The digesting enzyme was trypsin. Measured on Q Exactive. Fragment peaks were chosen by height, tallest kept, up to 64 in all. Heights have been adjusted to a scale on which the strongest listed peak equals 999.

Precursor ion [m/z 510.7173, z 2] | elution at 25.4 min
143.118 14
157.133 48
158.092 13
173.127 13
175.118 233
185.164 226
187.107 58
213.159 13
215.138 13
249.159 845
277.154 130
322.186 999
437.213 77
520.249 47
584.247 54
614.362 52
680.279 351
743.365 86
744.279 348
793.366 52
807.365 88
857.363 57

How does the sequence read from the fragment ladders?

A neutral mass of 1019.420 Da follows from the precursor at m/z 510.7173 with charge 2+.

The y ladder begins at 19.018 (water plus a proton) and is read from the C-terminus:
y1 175.118: +156.100 = R
y2 322.186: +147.068 = F
y3 437.213: +115.027 = D
y4 584.247: +147.034 = M(+15.99)
y5 744.279: +160.032 = C(+57.02)
y6 857.363: +113.084 = L/I
Mass difference, last y ion to MH+: 163.06 = Y

YLC(+57.02)M(+15.99)DFR matches; calculated mass 1019.420 Da. Note that the steps do not separate L from I.

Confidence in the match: near certain
Peaks accounted for: 322.186 (y2), 249.159 (a2), 680.279 (y5-CH4SO), 744.279 (y5), 175.118 (y1), 277.154 (b2), 437.213 (y3), 857.363 (y6), 584.247 (y4), 793.366 (y6-CH4SO), 520.249 (y4-CH4SO), 158.092 (y1-NH3)